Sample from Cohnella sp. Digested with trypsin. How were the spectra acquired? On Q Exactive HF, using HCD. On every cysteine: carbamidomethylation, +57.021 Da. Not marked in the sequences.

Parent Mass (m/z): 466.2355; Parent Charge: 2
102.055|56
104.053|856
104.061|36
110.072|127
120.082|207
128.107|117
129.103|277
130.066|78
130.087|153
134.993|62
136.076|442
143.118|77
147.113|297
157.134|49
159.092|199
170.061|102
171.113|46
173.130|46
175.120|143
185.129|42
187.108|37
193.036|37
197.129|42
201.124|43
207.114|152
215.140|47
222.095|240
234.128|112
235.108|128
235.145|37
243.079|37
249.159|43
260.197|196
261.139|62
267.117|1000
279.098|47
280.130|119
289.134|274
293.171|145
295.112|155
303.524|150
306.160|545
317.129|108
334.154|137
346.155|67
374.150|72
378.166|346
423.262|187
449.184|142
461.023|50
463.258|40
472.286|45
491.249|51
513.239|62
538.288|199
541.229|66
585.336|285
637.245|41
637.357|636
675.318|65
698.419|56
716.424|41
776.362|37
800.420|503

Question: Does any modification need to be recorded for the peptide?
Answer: No modifications to list.

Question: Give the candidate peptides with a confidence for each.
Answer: MYVDYLK
ID confidence: almost certain, 99%

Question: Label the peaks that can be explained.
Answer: a2 at 267.117 | imm M at 104.053 | y5 at 637.357 | y6 at 800.420 | imm Y at 136.076 | int. YVD at 378.166 | y1 at 147.113 | y1-H2O at 129.103 | y4 at 538.288 | y2 at 260.197 | y3 at 423.262 | b2 at 295.112 | y1-NH3 at 130.087 | int. YVDY at 541.229 | int. VDYL at 491.249 | int. DY at 279.098